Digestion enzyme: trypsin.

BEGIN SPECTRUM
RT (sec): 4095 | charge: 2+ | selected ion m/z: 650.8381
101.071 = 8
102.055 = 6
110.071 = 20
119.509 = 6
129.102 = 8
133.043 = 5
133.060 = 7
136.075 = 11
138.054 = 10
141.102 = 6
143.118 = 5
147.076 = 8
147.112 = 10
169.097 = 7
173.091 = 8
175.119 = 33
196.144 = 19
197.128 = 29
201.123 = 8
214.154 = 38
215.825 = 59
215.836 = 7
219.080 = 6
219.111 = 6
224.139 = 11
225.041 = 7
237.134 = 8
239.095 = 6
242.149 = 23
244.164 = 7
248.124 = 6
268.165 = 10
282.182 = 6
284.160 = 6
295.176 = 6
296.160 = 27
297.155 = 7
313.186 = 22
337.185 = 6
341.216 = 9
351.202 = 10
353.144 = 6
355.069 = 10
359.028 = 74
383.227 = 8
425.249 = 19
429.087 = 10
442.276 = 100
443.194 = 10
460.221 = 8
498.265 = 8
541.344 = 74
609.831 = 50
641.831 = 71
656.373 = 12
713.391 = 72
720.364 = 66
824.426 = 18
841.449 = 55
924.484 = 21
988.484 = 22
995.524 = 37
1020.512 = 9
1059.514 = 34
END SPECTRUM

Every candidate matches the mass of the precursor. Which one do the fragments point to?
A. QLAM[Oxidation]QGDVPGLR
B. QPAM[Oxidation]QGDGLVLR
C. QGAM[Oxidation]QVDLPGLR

A fits best.

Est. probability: 0.99
Marked peaks:
101.071: a1
175.119: y1
197.128: int VP
214.154: a2
219.080: int AM[Oxidation]
224.139: b2-18
242.149: b2
268.165: int PGL
295.176: b3-18
296.160: b3-17
313.186: b3
425.249: y4-17
442.276: y4
443.194: b4-17
460.221: b4
541.344: y5
641.831: precursor-18^2
656.373: y6
713.391: y7
824.426: y8-17
841.449: y8
924.484: y9-64
988.484: y9
995.524: y10-64
1059.514: y10